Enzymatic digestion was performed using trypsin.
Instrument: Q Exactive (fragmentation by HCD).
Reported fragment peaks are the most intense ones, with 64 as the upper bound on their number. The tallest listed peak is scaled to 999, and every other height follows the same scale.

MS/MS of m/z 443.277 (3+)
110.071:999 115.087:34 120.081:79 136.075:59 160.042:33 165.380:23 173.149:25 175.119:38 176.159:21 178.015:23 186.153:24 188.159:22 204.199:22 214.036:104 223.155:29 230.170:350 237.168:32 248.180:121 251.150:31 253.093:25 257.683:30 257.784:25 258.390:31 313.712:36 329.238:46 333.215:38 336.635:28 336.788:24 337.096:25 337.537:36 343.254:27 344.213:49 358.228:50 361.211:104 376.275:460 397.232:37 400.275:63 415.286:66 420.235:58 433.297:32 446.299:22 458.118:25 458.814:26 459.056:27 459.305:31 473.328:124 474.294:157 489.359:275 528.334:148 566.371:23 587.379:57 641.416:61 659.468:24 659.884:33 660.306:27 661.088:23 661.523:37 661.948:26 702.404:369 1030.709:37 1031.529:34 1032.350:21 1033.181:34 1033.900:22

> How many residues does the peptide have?
Number of residues: 7.

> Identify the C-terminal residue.
Lysine (K)

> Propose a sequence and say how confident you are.
[TMT6plex]-MLLDHLK[TMT6plex], very strong

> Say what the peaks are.
imm H at 110.071, y1 at 376.275, b4 at 702.404, tag ion at 230.170, y2 at 489.359, b2 at 474.294, b1 at 361.211, b5²⁺ at 420.235, b3 at 587.379, a1 at 333.215, y3²⁺ at 313.712, HL internal at 251.150, HL-CO internal at 223.155, DH internal at 253.093, a2 at 446.299